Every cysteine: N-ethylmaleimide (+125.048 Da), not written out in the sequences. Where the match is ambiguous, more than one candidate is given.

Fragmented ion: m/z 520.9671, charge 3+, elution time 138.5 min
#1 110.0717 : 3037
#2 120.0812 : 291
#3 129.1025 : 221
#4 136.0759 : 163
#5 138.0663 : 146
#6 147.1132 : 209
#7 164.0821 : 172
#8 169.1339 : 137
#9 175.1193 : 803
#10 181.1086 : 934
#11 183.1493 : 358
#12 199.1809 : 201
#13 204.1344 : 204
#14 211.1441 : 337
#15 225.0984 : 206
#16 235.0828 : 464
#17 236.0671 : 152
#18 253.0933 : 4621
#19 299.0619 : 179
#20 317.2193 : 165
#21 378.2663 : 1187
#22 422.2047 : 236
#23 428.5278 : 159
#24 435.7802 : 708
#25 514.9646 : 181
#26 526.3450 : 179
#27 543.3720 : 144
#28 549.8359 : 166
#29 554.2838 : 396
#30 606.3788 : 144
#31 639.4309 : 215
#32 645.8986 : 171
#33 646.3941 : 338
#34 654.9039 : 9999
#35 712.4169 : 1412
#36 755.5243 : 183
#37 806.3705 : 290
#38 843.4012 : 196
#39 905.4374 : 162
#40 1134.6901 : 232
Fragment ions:
ion	m/z
imm H	110.0717
y1	175.1193
internal PL-CO	183.1493
internal PL	211.1441
a2	225.0984
b2-H2O	235.0828
b2	253.0933
y6++	378.2663
y7++	435.7802
parent-H2O+++	514.9646
y4-NH3	526.3450
y4	543.3720
y9++	549.8359
internal PLLDD	554.2838
y10++	606.3788
y5-NH3	639.4309
y11-H2O++	645.8986
y11-NH3++	646.3941
y11++	654.9039
y12++	712.4169
y6	755.5243
b7	806.3705
b8	905.4374
ID: HDPLLDDVIIVRR
Confidence: 99%
Not ruled out: none
Modified residues: none | Bonds covered: 9 of 12 | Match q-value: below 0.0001 | Protein's organism: Drosophila melanogaster | Neutral mass: 1559.879 Da | Order not shown by the fragments: L5-D6, I10-R12

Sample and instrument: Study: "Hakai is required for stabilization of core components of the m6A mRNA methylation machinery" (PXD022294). The sample was obtained from Drosophila melanogaster. Recorded for this sample: strain: S2R+; material: cells; genotype: control knockdown (lacZ dsRNA). Digest: trypsin. MS/MS on Q Exactive Plus, fragmentation by HCD.